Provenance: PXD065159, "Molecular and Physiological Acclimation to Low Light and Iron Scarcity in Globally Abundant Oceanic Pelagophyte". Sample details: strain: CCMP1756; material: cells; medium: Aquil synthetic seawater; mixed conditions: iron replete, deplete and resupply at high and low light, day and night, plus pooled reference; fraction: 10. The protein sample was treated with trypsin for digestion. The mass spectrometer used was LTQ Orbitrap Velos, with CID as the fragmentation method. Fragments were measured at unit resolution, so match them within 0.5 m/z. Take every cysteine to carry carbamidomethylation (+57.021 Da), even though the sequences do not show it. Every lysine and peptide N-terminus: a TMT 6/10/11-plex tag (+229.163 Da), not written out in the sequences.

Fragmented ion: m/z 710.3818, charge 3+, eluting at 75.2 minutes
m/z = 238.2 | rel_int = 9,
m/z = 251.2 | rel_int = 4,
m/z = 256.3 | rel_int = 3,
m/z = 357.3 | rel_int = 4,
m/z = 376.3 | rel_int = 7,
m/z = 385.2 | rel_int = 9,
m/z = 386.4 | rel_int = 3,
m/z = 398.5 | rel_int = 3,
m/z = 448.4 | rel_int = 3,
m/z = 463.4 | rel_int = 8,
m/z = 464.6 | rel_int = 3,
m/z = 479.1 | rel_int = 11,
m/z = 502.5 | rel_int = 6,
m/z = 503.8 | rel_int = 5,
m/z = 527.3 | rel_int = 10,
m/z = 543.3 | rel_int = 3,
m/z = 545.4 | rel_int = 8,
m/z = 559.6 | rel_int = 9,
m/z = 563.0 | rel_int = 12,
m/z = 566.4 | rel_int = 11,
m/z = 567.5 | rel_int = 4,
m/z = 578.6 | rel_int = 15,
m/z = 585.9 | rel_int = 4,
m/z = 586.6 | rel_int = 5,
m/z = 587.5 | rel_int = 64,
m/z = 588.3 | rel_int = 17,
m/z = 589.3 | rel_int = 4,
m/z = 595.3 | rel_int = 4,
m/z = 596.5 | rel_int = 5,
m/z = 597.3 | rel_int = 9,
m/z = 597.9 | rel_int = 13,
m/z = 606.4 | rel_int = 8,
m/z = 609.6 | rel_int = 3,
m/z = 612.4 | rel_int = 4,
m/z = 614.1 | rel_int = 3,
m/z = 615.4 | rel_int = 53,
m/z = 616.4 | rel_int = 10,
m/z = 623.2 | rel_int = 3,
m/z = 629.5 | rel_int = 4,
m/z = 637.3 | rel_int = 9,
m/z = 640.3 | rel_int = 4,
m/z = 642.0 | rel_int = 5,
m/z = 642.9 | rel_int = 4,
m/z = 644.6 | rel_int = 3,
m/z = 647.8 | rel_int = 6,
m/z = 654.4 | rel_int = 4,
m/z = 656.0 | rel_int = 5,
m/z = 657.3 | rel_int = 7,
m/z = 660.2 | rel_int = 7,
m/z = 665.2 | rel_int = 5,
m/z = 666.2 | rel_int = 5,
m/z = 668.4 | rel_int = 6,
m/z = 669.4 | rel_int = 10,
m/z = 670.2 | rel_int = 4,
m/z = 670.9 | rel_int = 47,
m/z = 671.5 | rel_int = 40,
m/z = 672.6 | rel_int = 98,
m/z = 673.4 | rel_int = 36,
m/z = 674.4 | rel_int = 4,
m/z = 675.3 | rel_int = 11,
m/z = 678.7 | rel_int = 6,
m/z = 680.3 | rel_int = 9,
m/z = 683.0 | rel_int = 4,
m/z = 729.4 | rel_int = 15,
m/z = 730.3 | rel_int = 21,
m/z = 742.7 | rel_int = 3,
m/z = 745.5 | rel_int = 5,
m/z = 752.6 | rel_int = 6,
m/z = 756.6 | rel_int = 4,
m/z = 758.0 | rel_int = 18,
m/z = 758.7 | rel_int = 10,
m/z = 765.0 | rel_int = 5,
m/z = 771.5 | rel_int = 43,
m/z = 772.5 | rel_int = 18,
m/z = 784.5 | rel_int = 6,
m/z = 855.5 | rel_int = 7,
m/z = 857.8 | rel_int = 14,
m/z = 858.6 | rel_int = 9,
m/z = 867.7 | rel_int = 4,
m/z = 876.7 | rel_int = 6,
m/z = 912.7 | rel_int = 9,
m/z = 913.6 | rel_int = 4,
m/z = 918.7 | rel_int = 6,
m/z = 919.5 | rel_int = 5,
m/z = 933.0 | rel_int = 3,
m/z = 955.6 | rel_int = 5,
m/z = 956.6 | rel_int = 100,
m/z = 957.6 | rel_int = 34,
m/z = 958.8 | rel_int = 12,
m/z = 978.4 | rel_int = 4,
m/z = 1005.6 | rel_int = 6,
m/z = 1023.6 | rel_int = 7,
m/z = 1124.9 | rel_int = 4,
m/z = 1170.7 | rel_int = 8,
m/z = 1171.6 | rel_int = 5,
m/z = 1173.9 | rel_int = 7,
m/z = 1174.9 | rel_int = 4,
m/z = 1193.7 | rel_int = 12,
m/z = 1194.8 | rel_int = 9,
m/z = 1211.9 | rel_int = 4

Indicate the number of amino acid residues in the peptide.
Residues: 17.

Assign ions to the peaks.
615.4 = y5, 672.6 = y6 +G, 771.5 = y7 +V, 918.7 = y8 +F, 1005.6 = y9 +S, 587.5 = y11(2+) +PA, 637.3 = y12(2+) +V, 448.4 = b2 +FA, 595.3 = b3 +F, 956.6 = b6 +FDV, 527.3 = b7(2+) +P, 563.0 = b8(2+) +A, 606.4 = b9(2+) +S, 680.3 = b10(2+) +F, 729.4 = b11(2+) +V, 758.0 = b12(2+) +G, 654.4 = y6-H2O, 578.6 = y11-H2O(2+), 1193.7 = b9-H2O, 670.9 = b10-H2O(2+), 912.7 = b15-H2O(2+), 616.4 = y5 M+1, 673.4 = y6 M+1, 772.5 = y7 M+1, 957.6 = b6 M+1, 1194.8 = b9-H2O M+1

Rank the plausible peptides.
{"FAFFDVPASFVGPTELR": 0.99}

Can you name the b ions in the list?
b2, b3, b6, b7, b8, b9, b10, b11 and b12.

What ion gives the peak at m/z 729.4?
m/z 729.4 is identified as b11(2+), representing the first 11 residues (FAFFDVPASFV), charge 2+.

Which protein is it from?
IPT/TIG domain-containing protein (PCAL00307_LOCUS14667, A0A7S4E9T8), residues 1548 to 1564; it is shared, with other genes numbering 8.